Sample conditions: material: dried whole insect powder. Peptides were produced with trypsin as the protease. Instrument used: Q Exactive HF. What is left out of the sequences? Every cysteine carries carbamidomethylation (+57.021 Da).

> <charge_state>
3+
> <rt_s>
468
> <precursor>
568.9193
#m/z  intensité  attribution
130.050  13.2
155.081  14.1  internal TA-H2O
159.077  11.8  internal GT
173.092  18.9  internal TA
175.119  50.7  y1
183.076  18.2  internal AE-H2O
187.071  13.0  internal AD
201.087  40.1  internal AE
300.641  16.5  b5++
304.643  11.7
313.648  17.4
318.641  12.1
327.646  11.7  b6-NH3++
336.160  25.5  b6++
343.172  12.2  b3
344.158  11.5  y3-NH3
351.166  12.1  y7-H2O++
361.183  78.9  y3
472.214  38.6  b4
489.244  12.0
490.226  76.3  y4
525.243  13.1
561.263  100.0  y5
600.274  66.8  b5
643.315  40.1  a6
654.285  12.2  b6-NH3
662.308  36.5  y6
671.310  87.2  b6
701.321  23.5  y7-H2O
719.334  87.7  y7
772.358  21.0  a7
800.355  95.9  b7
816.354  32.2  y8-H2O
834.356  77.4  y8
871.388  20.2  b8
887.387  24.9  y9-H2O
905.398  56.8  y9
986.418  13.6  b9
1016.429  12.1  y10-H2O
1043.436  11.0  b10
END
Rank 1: GREEQAEADGTAEGER (prob. 99%)
Theoretical neutral mass: 1703.7347 Da | Share of listed intensity explained: 94% | Protein: Myosin heavy chain isoform L (Mhc, A0A1B1NJ80) | Residues the ladder does not order: G1-E3, G14-E15